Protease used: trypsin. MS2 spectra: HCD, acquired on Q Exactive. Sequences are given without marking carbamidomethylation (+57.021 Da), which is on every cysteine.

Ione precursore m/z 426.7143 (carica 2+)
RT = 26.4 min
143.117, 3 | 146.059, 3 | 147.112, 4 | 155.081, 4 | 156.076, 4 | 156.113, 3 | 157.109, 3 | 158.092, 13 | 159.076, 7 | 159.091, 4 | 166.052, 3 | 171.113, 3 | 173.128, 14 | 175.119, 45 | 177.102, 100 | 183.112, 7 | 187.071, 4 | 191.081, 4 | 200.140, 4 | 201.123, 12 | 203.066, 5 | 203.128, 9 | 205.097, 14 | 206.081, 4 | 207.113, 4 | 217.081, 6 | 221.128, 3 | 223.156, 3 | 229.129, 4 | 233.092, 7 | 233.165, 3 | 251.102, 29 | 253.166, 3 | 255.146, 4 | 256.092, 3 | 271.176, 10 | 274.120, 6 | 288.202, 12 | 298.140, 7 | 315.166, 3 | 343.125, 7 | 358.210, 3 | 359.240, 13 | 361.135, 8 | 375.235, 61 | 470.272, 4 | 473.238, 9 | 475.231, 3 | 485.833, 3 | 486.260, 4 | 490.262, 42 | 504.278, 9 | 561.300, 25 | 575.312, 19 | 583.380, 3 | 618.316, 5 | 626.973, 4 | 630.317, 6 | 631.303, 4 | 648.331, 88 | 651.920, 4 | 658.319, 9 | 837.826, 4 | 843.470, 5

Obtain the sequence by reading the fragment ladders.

Precursor m/z 426.7143, charge 2+, neutral mass 851.414 Da.

y ladder, starting at 19.018 for water plus a proton, read from the C-terminus:
y1 175.119: +156.101 = R
y2 288.202: +113.083 = L/I
y3 375.235: +87.033 = S
y4 490.262: +115.027 = D
y5 561.300: +71.038 = A
y6 648.331: +87.031 = S
MH+ - last y ion: 204.09 = a gap, perhaps F + G

Partial sequence: (204.09 Da)SADSLR. Each L may be isoleucine.

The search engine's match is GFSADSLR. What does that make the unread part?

204.09: GF, 204.090 by calculation
Its calculated mass is 851.414 Da, and the precursor gives 851.414.

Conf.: very strong, 99%
Fragment annotation: y1-H2O (157.109) | y1-NH3 (158.092) | internal SA (159.076) | internal SL-CO (173.128) | y1 (175.119) | a2 (177.102) | internal SL-H2O (183.112) | internal AD (187.071) | internal SL (201.123) | internal DS (203.066) | b2 (205.097) | y2-NH3 (271.176) | b3-H2O (274.120) | y2 (288.202) | y3-NH3 (358.210) | internal SADS (361.135) | y3 (375.235) | y4-NH3 (473.238) | y4 (490.262) | y5 (561.300) | y6-H2O (630.317) | y6-NH3 (631.303) | y6 (648.331)